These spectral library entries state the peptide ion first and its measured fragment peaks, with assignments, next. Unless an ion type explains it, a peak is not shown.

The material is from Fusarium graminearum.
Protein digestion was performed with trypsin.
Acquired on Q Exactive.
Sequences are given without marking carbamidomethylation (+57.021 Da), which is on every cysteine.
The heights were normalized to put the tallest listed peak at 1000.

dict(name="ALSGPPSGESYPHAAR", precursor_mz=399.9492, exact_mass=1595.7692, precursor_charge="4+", msms=[(127.0871,102,"int(GP-28)"),(136.0761,456,"Imm-Y"),(145.0612,73,"int(SG)"),(155.0821,57,"int(GP)"),(157.0978,69,"int(PS-28)"),(157.1340,594,"a_2"),(159.0768,44,"int(GE-28)"),(175.1196,227,"y_1"),(185.0930,62,"int(PS)"),(185.1290,165,"b_2"),(187.0719,82,"int(GE)"),(207.1253,47,"int(PH-28)"),(209.1040,46,"int(HA)"),(224.1034,82,"int(SGP-18)"),(227.6304,144,"y_4^2"),(235.1199,130,"int(PH)"),(242.1142,69,"int(SGP)"),(246.1567,75,"y_2"),(256.0928,56,"int(SGE-18)"),(274.1051,94,"int(SGE)"),(276.1568,273,"y_5^2"),(311.1717,116,"b_4-18"),(317.1941,219,"y_3"),(329.1832,80,"b_4"),(423.5412,43,"y_12^3"),(423.8730,52,"y_12^3 M+1"),(426.2377,63,"b_5"),(454.2551,205,"y_4"),(534.2828,76,"y_5-17"),(537.7523,45,"y_10^2"),(538.2504,54,"y_10^2 M+1"),(551.3065,1000,"y_5"),(586.2836,64,"y_11^2"),(586.7816,70,"y_11^2 M+1"),(714.3708,112,"y_6"),(801.4025,266,"y_7"),(987.4706,117,"y_9"),(1074.4982,165,"y_10")])
Chance of being right: 0.99

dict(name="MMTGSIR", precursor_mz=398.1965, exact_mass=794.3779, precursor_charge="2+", msms=[(74.0610,68,"Imm-T"),(86.0973,315,"Imm-L/I"),(104.0536,1000,"Imm-M"),(112.0875,24,"Imm-R-17"),(158.0932,35,"y_1-17"),(159.0780,18,"int(TG)"),(173.1294,39,"int(SI-28)"),(175.1194,218,"y_1"),(201.1242,31,"int(SI)"),(228.0980,38,"int(TGS-18)"),(233.0959,27,"int(MT)"),(235.0941,381,"a_2"),(246.1093,39,"int(TGS)"),(258.1528,18,"y_5-18^2"),(263.0894,71,"b_2"),(271.1765,47,"y_2-17"),(288.2035,29,"y_2"),(323.6711,22,"y_6-18^2"),(358.2089,22,"y_3-17"),(375.2370,43,"y_3"),(432.2583,186,"y_4"),(515.2968,29,"y_5-18"),(516.2803,37,"y_5-17"),(533.3060,666,"y_5"),(646.3304,48,"y_6-18"),(664.3461,186,"y_6")])
Chance of being right: 0.99